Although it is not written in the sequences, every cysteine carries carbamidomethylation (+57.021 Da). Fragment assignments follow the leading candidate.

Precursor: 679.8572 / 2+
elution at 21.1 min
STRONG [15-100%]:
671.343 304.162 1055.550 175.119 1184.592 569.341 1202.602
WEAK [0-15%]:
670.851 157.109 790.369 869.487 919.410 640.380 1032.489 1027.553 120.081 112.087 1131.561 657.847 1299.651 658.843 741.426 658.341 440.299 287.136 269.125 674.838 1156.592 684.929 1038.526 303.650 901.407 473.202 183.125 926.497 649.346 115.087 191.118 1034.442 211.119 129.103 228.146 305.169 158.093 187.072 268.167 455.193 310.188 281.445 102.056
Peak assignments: 175.119 y1 +R, 304.162 y2 +E, 790.369 y7, 919.410 y8 +E, 1032.489 y9 +I, 1131.561 y10 +V, 1202.602 y11 +A, 228.146 b2 +RA, 440.299 b4 +VI, 569.341 b5 +E, 640.380 b6 +A, 741.426 b7 +T, 869.487 b8 +Q, 926.497 b9 +G, 1055.550 b10 +E, 1184.592 b11 +E, 157.109 y1-H2O, 158.093 y1-NH3, 287.136 y2-NH3, 473.202 y4-NH3, 901.407 y8-H2O, 211.119 b2-NH3, 310.188 b3-NH3, 1038.526 b10-NH3, 1027.553 a10, 1156.592 a11, 670.851 precursor-H2O(2+), 671.343 precursor-NH3(2+), 187.072 internal-GE, 102.056 imm. E, 112.087 imm. R-NH3
Putative peptide: RAVIEATQGEER
How sure: 0.99
Modified residues: none; Calculated monoisotopic mass: 1357.6950 Da; Error: +3.6 ppm

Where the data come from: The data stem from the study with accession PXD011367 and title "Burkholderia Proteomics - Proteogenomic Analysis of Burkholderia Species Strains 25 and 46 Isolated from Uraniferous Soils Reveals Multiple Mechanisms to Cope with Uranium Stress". Sample source (organism): Burkholderia sp. H5.7(2011). Conditions of this sample: strain: SRS-46; genome: SAMN08567954; material: cells; treatment: untreated (no uranium); dose: 0 µM uranium; time: 1 day; medium: 4 M medium with 0.04% yeast extract. Digested with trypsin. Acquisition was done on Q Exactive.